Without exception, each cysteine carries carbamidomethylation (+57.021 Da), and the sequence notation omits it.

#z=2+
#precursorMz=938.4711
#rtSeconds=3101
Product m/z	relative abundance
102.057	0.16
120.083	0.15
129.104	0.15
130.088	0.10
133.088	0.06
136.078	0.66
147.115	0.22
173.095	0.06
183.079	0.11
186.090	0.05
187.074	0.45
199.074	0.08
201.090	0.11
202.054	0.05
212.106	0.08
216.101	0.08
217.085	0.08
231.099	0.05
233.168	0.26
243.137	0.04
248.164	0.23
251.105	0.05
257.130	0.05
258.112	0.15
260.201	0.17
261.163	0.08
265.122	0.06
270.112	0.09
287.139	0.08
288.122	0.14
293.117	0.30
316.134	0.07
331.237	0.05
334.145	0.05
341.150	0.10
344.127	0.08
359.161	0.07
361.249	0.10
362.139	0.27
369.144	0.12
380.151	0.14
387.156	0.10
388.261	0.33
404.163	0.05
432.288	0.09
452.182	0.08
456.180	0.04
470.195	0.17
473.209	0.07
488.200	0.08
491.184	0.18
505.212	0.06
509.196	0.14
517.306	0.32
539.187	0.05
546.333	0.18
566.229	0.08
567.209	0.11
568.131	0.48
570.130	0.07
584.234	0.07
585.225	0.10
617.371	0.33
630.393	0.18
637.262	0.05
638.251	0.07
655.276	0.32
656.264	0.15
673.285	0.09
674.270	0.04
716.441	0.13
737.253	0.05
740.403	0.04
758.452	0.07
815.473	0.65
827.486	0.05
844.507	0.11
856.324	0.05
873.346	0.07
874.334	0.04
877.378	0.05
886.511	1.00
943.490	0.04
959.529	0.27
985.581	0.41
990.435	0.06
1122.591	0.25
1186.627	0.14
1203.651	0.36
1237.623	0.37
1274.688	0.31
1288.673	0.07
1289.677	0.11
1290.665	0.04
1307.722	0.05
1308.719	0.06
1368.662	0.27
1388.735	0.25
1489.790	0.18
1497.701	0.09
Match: EAGETNAW[Dioxidation]VAGQIEGALK
Confidence: very likely, 90%
Cleavages seen: 16 of 17; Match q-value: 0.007; Species: Carnobacterium divergens; Precursor neutral mass: 1874.928 Da; Order not fixed by the main ion series: E1-A2
Fragment matches:
ion	m/z
y1+	147.115
y2+	260.201
y3+	331.237
y4+	388.261
y5+	517.306
y6+	630.393
y7+	758.452
y8+	815.473
y9+	886.511
y10+	985.581
y11+	1203.651
y12+	1274.688
y13+	1388.735
y14+	1489.790
b2+	201.090
b3+	258.112
b4+	387.156
b7+	673.285
b9+	990.435
y1-H2O+	129.104
y1-NH3+	130.088
y11-NH3+	1186.627
b2-H2O+	183.079
b4-H2O+	369.144
b5-H2O+	470.195
b6-H2O+	584.234
b6-NH3+	585.225
b7-H2O+	655.276
b7-NH3+	656.264
b8-H2O+	873.346
b8-NH3+	874.334
a1+	102.057
a2+	173.095
a4+	359.161
internal-NA	186.090
internal-GE	187.074
internal-TN	216.101
internal-ET	231.099
internal-IE	243.137
internal-AGQ	257.130
internal-GET-H2O	270.112
internal-TNA	287.139
internal-GET	288.122
internal-NAW[Dioxidation]	404.163
internal-TNAW[Dioxidation]	505.212

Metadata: The sample: material: bacterial cells; medium: meat simulation medium; time: exponential growth phase. Digested with trypsin. The measurements used Q Exactive HF-X as the mass spectrometer and HCD for fragmentation.